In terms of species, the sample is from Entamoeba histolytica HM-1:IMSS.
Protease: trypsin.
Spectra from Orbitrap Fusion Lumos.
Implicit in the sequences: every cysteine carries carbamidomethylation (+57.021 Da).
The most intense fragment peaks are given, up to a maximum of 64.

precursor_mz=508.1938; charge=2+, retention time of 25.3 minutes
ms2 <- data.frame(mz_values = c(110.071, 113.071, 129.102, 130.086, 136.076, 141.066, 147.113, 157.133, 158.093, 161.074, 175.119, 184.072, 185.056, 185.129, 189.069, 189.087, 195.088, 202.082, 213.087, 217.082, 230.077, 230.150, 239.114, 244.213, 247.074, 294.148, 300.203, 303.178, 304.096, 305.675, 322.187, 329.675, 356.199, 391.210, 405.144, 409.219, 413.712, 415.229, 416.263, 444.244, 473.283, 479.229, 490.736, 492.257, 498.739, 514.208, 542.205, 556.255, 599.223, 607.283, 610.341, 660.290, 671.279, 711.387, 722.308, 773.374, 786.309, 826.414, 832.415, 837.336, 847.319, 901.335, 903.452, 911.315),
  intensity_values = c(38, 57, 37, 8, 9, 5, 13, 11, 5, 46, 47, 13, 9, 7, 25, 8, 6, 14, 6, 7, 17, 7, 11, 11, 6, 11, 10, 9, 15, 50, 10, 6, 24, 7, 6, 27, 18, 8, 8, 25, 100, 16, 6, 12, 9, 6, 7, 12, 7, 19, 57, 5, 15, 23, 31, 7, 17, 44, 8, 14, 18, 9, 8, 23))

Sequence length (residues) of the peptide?
Length: 8 residues.

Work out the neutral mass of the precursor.
With 1.00728 as the proton mass, (m/z − 1.00728) × 2 = 1014.373 Da.

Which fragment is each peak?
158.093 is y1-17, 175.119 is y1, 202.082 is a2, 230.077 is b2, 322.187 is y2, 391.210 is y3-18, 409.219 is y3, 492.257 is y4-64, 556.255 is y4, 607.283 is y5-64, 671.279 is y5, 722.308 is y6-64, 786.309 is y6, 837.336 is y7-64, 901.335 is y7

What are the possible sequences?
NDDDM(+15.99)SFR - firm
Probably mixed in: GMDTHGIQR (2+, m/z 507.74): 189.069 is b2, 303.178 is y2, 304.096 is b3, 405.144 is b4, 416.263 is y3, 473.283 is y4, 542.205 is b5, 599.223 is b6, 610.341 is y5, 711.387 is y6, 826.414 is y7